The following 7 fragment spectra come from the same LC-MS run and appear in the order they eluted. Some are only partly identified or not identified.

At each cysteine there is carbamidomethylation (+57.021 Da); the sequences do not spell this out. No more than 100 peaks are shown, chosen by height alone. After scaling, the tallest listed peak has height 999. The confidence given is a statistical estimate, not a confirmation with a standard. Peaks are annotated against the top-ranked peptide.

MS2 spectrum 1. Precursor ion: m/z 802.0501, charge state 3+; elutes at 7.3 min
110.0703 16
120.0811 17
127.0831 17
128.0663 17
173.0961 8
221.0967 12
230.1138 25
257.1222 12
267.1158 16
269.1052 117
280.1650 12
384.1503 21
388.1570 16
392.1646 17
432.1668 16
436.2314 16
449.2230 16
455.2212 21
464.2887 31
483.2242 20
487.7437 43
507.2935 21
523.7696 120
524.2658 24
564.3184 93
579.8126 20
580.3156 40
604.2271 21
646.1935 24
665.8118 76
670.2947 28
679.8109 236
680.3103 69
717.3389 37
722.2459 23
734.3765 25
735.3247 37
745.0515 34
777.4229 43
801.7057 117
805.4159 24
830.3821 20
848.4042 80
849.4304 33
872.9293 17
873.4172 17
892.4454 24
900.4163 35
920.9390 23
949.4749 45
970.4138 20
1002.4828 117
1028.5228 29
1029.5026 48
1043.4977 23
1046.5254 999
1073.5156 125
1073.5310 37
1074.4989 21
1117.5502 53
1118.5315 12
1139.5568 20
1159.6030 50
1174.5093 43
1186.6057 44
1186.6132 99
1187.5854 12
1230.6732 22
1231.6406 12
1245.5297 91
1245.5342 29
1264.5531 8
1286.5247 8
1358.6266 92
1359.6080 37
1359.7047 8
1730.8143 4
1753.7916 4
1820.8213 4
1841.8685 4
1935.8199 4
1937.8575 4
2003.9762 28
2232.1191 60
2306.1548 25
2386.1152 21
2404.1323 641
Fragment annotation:
mz,ion
679.81,y11^2
680.31,y11^2 13C
920.94,b16^2
949.47,b17^2
1028.52,b10-H2O
1029.50,b10-NH3
1046.53,b10
1159.60,b11
1245.53,y10
1358.63,y11
2404.13,precursor
First choice: ITM(ox)QILGSEGLKQT(ph)MLGNMDK (0.50); something else (0.50)

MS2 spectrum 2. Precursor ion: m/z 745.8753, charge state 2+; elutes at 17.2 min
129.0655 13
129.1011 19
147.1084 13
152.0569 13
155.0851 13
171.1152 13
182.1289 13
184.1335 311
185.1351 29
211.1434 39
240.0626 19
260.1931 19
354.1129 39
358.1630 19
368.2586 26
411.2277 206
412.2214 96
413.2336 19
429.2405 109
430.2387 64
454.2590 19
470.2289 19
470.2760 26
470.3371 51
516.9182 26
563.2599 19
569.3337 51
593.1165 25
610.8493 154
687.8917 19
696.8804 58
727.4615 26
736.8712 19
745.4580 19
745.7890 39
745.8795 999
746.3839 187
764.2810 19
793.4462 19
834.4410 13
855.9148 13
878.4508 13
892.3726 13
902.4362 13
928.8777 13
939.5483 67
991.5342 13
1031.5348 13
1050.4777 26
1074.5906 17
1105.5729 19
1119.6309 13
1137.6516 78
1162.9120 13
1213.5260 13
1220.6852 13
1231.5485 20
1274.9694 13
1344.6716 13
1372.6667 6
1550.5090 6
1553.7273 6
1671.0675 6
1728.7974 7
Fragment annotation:
mz,ion
129.10,y1-H2O
260.19,y2
354.11,b3
413.23,y7-NH3^2
470.28,y8^2
470.34,y4
569.33,y10^2
610.85,y11-H3PO4^2
696.88,precursor-H3PO4^2
727.46,y6
736.87,precursor-H2O^2
764.28,b7
892.37,b8
939.55,y8
1119.63,y10-H2O
1137.65,y10
1213.53,b11-H2O
1220.69,y11-H3PO4
1231.55,b11
First choice: ATT(ph)PTPDKEPLLK (0.98)
Calculated mass: 1489.7429 Da | Precursor error: -4.6 ppm

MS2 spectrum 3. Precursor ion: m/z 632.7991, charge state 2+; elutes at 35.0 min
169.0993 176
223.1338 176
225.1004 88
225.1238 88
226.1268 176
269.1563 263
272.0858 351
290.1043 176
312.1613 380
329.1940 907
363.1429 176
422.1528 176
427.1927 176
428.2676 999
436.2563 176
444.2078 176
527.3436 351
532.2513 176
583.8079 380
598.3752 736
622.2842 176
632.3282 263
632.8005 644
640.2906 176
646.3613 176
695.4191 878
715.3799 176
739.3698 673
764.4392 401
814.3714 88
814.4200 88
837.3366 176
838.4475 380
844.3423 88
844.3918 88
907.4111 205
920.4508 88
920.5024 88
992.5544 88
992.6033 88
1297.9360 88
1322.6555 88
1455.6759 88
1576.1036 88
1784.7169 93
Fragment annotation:
mz,ion
169.10,int. PA
272.09,b3-H2O
290.10,b3
312.16,y3-NH3
329.19,y3
428.27,y4
583.81,precursor-H3PO4^2
598.38,y6
632.80,precursor^2
640.29,b7-H3PO4
695.42,y7
739.37,b8-H3PO4
764.44,y8-H3PO4
837.34,b8
838.45,b9-H3PO4
844.39,y8-H2O
992.55,y10-H3PO4
First choice: SSDLS(ph)PAVVPGR (0.99)
Calculated mass: 1263.5860 Da | Precursor error: -1.9 ppm

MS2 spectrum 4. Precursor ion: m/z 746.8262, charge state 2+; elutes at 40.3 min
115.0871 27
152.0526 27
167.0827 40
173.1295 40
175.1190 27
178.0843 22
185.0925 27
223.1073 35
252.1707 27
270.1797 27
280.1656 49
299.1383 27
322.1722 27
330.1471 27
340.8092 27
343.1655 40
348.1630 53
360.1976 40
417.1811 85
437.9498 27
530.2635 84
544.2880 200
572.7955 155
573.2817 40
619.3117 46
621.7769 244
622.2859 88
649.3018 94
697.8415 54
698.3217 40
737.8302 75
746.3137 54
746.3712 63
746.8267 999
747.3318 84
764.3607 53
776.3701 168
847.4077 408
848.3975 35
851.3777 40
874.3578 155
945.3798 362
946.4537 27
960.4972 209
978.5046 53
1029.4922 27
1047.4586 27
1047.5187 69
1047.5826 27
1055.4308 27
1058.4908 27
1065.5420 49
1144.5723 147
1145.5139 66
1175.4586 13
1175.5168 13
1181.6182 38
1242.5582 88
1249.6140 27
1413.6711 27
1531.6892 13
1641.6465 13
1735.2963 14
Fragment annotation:
mz,ion
167.08,int. SP-H2O
175.12,y1
185.09,int. SP
223.11,a2
299.14,int. PSN
330.15,b3-H2O
348.16,b3
360.20,y3
417.18,b4-H2O
530.26,b5-H2O
544.29,y5
572.80,y11-H3PO4^2
619.31,b6
621.78,y11^2
697.84,precursor-H3PO4^2
737.83,precursor-H2O^2
746.83,precursor^2
747.33,precursor^2 13C
764.36,b7-H2O
776.37,y7-H3PO4
847.41,y8-H3PO4
851.38,b8-H3PO4
874.36,y7
945.38,y8
960.50,y9-H3PO4
1047.52,y10-H3PO4
1058.49,y9
1144.57,y11-H3PO4
1145.51,y10
1242.56,y11
First choice: YSPSIAYS(ph)PSNAR (0.99)
Calculated mass: 1491.6395 Da | Precursor error: -1.1 ppm

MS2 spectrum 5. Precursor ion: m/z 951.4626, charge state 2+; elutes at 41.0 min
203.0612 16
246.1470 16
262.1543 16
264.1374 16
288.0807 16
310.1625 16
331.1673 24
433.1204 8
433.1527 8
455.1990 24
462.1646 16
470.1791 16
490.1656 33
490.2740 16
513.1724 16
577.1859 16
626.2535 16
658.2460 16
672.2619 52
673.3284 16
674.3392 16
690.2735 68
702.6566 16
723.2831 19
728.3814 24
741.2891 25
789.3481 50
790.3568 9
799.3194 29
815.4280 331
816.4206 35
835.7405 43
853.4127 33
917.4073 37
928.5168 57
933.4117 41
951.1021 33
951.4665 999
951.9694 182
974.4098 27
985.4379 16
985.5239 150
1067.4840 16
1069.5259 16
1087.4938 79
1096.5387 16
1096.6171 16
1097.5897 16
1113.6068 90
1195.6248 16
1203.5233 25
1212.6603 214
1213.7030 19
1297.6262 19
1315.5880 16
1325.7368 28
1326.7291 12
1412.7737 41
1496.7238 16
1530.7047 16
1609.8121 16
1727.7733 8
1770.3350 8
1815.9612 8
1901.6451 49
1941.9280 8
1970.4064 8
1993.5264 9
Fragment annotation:
mz,ion
728.38,y6
815.43,y7
917.41,b7
928.52,y8
974.41,b8
985.52,y9
1087.49,b9
1727.77,b15
First choice: RYM(ox)GT(ph)IVGISDLDPLR (0.55); RY(ph)M(ox)GTIVGISDLDPLR (0.35)
The fragments leave the site open.

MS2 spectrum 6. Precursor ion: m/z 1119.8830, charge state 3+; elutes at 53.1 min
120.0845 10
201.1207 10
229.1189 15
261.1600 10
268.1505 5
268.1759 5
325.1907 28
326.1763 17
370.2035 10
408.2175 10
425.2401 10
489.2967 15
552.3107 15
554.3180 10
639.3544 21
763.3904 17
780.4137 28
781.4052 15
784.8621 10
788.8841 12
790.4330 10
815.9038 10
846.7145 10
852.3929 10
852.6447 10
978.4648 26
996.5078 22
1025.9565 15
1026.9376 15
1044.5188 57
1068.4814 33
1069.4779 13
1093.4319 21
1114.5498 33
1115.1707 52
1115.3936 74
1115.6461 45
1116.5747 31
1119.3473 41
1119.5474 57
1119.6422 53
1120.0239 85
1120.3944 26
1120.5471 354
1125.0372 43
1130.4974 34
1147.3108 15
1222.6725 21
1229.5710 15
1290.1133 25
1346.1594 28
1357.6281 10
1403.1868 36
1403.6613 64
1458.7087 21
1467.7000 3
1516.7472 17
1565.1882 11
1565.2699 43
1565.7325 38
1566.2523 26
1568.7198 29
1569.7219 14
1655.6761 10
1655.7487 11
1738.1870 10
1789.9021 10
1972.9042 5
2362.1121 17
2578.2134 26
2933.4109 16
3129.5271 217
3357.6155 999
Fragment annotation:
mz,ion
201.12,a2
229.12,b2
261.16,y2
325.19,int. PVQ
326.18,b3
408.22,y3
425.24,b4
763.39,b7-NH3
780.41,b7
784.86,y13^2
996.51,b9
1068.48,y18^2
1114.55,b20^2
1125.04,y19^2
1130.50,y9
1222.67,b11
1229.57,y10
1346.16,y23^2
1357.63,y11
1403.19,y24^2
1458.71,y25-NH3^2
1516.75,y26^2
1565.27,y27^2
1568.72,y13
1569.72,y13 13C
1655.75,y14
1789.90,b16
2362.11,y20
2578.21,y22
2933.41,y25
3129.53,y27
3357.62,precursor
First choice: DLPVQNLSELIQSHQSPNQVEETSFEFNK (0.99)
Calculated mass: 3356.6161 Da | Precursor error: +3.3 ppm | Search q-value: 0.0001

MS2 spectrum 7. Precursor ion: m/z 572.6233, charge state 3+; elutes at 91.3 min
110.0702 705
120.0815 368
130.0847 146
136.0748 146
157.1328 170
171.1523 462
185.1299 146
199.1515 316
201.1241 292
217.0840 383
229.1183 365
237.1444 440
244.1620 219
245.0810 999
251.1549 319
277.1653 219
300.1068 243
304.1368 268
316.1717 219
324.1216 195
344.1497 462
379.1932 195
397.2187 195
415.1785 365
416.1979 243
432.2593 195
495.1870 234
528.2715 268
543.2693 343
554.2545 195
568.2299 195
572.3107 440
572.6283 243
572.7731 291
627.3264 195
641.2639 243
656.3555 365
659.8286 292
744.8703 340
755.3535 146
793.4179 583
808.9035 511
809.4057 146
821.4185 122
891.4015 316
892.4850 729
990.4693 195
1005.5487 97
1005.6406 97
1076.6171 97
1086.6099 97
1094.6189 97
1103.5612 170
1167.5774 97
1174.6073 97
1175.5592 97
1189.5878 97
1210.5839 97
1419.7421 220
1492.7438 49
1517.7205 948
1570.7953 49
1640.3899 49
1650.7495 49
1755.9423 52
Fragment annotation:
mz,ion
110.07,Imm-H
130.08,y1-NH3
157.13,int. AI-CO
171.15,a2
185.13,int. AI
201.12,int. EV-CO
229.12,int. EV
244.16,y2
344.15,int. VDE
397.22,y7-H3PO4^2
543.27,y5-H3PO4
572.63,precursor^3
641.26,y5
656.36,y6-H3PO4
793.42,y7-H3PO4
808.90,y14^2
809.41,y14^2 13C
891.40,y7
892.49,y8-H3PO4
990.47,y8
1076.62,y10-H3PO4
1103.56,y9
1174.61,y10
1419.74,y13-H3PO4
1517.72,y13
First choice: VVDEVAIVHLTES(ph)PK (0.90); VVDEVAIVHLT(ph)ESPK (0.05)
The fragments leave the site open.
Calculated mass: 1714.8543 Da | Precursor error: -3.6 ppm

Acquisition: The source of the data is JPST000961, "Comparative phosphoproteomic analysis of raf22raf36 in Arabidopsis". Species of origin: Arabidopsis thaliana. The proteins had been digested by trypsin. Spectra were acquired on TripleTOF 5600.